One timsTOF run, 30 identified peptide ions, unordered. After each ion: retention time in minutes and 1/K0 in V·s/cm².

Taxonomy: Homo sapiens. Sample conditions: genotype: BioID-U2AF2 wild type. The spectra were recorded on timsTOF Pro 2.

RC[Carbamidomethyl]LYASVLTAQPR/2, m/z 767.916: 53.8 min, 1/K0 1.092
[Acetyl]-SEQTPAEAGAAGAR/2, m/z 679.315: 36.4 min, 1/K0 1.004
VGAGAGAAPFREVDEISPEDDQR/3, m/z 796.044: 61.1 min, 1/K0 0.939
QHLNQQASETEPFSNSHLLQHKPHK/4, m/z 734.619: 35.0 min, 1/K0 0.990
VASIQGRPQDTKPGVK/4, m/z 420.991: 25.9 min, 1/K0 0.810
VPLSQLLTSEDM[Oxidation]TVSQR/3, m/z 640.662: 73.5 min, 1/K0 0.906
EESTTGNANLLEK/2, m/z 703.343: 40.1 min, 1/K0 1.010
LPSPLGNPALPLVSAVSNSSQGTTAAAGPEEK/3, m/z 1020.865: 90.1 min, 1/K0 1.119
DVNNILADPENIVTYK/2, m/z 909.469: 84.2 min, 1/K0 1.132
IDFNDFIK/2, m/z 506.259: 76.8 min, 1/K0 0.863
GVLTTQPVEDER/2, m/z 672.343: 44.6 min, 1/K0 0.985
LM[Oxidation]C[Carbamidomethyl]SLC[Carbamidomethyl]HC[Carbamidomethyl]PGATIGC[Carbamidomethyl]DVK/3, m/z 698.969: 48.9 min, 1/K0 0.905
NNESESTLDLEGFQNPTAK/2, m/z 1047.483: 65.9 min, 1/K0 1.191
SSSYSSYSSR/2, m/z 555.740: 32.3 min, 1/K0 0.899
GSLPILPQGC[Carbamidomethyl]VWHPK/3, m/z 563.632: 69.7 min, 1/K0 0.843
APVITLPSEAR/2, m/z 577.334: 59.3 min, 1/K0 0.960
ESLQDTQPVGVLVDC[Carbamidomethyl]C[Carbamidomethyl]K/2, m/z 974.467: 66.5 min, 1/K0 1.178
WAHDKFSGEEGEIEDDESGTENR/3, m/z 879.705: 46.2 min, 1/K0 0.954
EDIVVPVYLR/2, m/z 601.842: 75.4 min, 1/K0 0.941
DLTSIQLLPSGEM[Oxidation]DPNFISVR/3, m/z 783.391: 94.1 min, 1/K0 0.937
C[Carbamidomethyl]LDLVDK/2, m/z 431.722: 45.5 min, 1/K0 0.821
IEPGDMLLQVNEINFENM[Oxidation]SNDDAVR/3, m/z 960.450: 91.8 min, 1/K0 1.012
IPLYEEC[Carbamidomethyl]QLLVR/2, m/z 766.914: 75.2 min, 1/K0 1.070
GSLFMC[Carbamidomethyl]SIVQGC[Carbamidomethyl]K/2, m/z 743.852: 70.4 min, 1/K0 1.047
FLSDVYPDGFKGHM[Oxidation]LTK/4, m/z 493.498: 59.7 min, 1/K0 0.871
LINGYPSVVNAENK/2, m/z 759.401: 56.5 min, 1/K0 1.048
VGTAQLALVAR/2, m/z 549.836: 57.0 min, 1/K0 0.920
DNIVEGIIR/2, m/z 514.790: 66.9 min, 1/K0 0.854
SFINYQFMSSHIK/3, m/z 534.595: 68.1 min, 1/K0 0.848
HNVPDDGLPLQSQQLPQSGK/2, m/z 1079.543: 56.0 min, 1/K0 1.218